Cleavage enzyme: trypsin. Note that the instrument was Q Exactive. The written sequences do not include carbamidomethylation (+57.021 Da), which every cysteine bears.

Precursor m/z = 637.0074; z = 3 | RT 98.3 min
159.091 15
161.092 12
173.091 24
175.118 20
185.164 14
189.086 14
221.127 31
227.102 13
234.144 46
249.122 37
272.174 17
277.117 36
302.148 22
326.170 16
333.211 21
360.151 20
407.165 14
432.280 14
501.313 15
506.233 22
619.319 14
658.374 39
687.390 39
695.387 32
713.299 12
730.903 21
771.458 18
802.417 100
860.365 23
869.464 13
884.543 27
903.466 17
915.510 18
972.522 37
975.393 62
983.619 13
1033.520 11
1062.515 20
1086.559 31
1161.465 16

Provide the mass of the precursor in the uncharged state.
The m/z less the proton mass (1.00728), all multiplied by 3, is 1908.000 Da.

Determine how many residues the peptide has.
Length: 18 residues.

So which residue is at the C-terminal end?
That is lysine (K).

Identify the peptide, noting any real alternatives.
ATFEAPGDHVILPEVVSK
Estimated confidence: 99%
Also possible: none close

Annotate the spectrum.
| m/z | ion |
|---|---|
| 234.144 | y2 |
| 658.374 | y6 |
| 695.387 | y13²⁺ |
| 884.543 | y8 |
| 173.091 | b2 |
| 506.233 | internal PGDHV |
| 302.148 | b3-H2O |
| 333.211 | y3 |
| 730.903 | y14²⁺ |
| 771.458 | y7 |
| 326.170 | internal PEV |
| 619.319 | internal PGDHVI |
| 432.280 | y4 |
| 407.165 | internal PGDH |

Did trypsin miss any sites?
Count: 0.